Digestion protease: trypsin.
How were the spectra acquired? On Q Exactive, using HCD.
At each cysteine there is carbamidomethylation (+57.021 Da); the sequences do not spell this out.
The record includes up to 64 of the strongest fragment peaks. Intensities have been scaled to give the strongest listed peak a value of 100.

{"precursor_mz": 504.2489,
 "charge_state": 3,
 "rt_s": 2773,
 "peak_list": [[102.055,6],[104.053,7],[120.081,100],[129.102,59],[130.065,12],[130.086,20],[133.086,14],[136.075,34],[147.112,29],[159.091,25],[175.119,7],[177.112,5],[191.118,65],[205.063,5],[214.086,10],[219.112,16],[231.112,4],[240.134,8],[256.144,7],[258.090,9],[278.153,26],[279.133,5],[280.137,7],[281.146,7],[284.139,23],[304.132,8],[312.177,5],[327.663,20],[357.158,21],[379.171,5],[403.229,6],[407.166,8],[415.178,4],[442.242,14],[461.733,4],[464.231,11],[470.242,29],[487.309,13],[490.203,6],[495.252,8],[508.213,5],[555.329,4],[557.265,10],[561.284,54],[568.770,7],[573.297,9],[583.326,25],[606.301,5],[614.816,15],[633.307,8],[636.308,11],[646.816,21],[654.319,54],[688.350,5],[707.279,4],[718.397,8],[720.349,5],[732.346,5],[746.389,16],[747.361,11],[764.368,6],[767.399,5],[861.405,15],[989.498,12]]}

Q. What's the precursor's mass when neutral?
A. 1509.725 Da [(m/z − 1.00728) × 3].

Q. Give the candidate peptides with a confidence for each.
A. AFM(+15.99)GVKNWPWMK - 99%

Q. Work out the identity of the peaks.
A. 147.112 [y1+] | 278.153 [y2+] | 464.231 [y3+] | 561.284 [y4+] | 281.146 [y4++] | 747.361 [y5+] | 861.405 [y6+] | 989.498 [y7+] | 495.252 [y7++] | 573.297 [y9++] | 646.816 [y10++] | 720.349 [y11++] | 219.112 [b2+] | 764.368 [b7+] | 129.102 [y1-H2O+] | 130.086 [y1-NH3+] | 614.816 [y10-CH4SO++] | 688.350 [y11-CH4SO++] | 633.307 [b6-NH3+] | 191.118 [a2+] | 205.063 [internal M(+15.99)G] | 256.144 [internal WP-CO] | 284.139 [internal WP] | 304.132 [internal M(+15.99)GV] | 415.178 [internal PWM] | 104.053 [M immonium] | 120.081 [F immonium] | 159.091 [W immonium]